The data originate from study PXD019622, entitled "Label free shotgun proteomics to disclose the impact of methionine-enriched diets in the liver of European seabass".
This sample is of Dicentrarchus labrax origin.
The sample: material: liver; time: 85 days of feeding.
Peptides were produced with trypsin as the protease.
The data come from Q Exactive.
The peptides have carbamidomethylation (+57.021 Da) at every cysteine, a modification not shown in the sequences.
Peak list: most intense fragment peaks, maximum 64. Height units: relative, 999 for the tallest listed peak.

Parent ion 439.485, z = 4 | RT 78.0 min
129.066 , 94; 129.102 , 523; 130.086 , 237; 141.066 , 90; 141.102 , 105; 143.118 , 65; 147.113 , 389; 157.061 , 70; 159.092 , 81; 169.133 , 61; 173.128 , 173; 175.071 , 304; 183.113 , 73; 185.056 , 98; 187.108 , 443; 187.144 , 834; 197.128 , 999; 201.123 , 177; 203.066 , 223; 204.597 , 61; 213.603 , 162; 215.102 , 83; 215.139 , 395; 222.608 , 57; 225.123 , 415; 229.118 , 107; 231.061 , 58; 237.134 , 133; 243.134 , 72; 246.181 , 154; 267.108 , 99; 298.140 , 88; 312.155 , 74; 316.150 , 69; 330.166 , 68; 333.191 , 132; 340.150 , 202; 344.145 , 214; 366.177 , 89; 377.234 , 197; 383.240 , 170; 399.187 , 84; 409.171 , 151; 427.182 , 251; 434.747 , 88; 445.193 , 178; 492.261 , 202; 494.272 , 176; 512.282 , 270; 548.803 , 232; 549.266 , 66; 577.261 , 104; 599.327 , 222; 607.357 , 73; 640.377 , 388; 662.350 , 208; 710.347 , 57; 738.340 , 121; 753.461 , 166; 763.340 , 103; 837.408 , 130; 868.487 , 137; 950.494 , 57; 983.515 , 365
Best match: ELDSLTLDDIKEHVK
Confidence: almost certain
Also possible: none
Modified residues: none | Matched intensity: 62% | Bonds covered: 12 of 14 | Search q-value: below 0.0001 | Protein's organism: Dicentrarchus labrax
Assigned peaks:
ion	m/z
y1-H2O	129.10
y1-NH3	130.09
y1	147.11
SL-CO internal	173.13
DS-CO internal	175.07
SL-H2O internal	183.11
DS-H2O internal	185.06
SL internal	201.12
DS internal	203.07
a2	215.14
b2-H2O	225.12
LD internal	229.12
DD internal	231.06
HV internal	237.13
b2	243.13
y2	246.18
EH internal	267.11
LDS-H2O internal	298.14
LDS internal	316.15
a3	330.17
b3-H2O	340.15
LDD internal	344.15
EHV internal	366.18
y6++	377.23
y3	383.24
b4-H2O	427.18
y7++	434.75
b4	445.19
y8++	492.26
y4-H2O	494.27
y4	512.28
y9++	548.80
y10++	599.33
y5	640.38
y6	753.46
y7	868.49
y8	983.52